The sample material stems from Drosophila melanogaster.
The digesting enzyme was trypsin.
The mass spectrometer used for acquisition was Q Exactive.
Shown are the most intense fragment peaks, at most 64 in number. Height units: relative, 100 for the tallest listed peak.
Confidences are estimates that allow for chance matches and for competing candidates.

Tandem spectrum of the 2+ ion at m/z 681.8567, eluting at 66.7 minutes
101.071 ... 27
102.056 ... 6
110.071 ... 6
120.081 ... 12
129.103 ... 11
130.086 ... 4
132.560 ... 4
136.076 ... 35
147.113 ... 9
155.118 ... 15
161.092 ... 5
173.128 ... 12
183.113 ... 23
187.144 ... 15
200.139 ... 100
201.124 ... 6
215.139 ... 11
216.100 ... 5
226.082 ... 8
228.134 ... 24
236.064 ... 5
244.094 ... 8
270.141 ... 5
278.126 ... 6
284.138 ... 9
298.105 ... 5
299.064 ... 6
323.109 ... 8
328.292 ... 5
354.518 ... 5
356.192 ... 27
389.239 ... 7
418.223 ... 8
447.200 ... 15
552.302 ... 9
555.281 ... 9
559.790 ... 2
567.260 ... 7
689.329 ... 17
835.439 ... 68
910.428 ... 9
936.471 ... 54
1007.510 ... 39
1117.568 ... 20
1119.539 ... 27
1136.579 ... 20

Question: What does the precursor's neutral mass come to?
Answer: With 1.00728 as the proton mass, (m/z − 1.00728) × 2 = 1361.699 Da.

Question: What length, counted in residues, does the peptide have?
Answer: Peptide length = 11 residues.

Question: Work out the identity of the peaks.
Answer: 147.11 (y(1)+) | 389.24 (y(3)+) | 552.30 (y(4)+) | 835.44 (y(6)+) | 418.22 (y(6)++) | 1007.51 (y(8)+) | 228.13 (b(2)+) | 356.19 (b(3)+) | 129.10 (y(1)-H2O+) | 130.09 (y(1)-NH3+) | 1117.57 (y(9)-H2O+) | 200.14 (a(2)+) | 284.14 (int. PW) | 447.20 (int. PWY) | 689.33 (int. PWYLE) | 101.07 (Q immonium) | 102.06 (E immonium) | 136.08 (Y immonium)

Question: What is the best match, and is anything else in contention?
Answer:
- NLQATPWYLEK, 99%

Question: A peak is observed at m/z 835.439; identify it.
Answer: The signal at m/z 835.439 is annotated y(6)+: the last 6 residues (PWYLEK), charge 1+.

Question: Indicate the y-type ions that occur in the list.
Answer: y1, y3, y4, y6 and y8.

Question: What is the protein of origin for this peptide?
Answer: Dynein, axonemal, heavy chain 3, isoform D (Dnah3, Q9VZ77), residues 1911 to 1921.